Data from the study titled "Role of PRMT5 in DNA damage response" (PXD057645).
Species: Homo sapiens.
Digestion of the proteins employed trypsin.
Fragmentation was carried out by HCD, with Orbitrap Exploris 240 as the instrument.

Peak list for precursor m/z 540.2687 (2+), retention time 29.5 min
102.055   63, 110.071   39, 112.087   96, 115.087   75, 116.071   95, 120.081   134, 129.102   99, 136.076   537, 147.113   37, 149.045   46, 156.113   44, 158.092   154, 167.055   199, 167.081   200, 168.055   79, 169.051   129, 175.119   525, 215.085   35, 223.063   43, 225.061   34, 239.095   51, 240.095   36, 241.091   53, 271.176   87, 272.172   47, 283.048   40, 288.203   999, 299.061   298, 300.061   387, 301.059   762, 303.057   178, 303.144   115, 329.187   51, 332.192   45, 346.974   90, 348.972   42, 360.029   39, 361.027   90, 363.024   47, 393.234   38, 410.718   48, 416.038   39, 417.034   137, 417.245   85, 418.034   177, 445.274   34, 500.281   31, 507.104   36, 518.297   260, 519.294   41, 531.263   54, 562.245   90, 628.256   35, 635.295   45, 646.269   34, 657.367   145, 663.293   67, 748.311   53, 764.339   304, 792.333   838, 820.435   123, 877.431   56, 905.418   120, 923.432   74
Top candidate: (pyro)-QMYRTEIR
Confidence: 98%
Modifications: cyclisation to pyroglutamate on the N-terminus
Elemental formula: C46H74N14O14S
Monoisotopic mass: 1078.5230 Da
From protein: Large ribosomal subunit protein uL30 (RPL7, P18124)
Order taken from the database: Q1-R4
Assigned peaks: 102.055 immonium E | 112.087 immonium R-17 | 136.076 immonium Y | 158.092 y1-17 | 175.119 y1 | 215.085 a2 | 271.176 y2-17 | 288.203 y2 | 329.187 y5-17(2+) | 410.718 y6-17(2+) | 417.245 y3 | 500.281 y4-18 | 518.297 y4 | 531.263 parent-18(2+) | 562.245 b4 | 635.295 a5 | 646.269 b5-17 | 657.367 y5-17 | 663.293 b5 | 764.339 a6 | 792.333 b6 | 820.435 y6-17 | 905.418 b7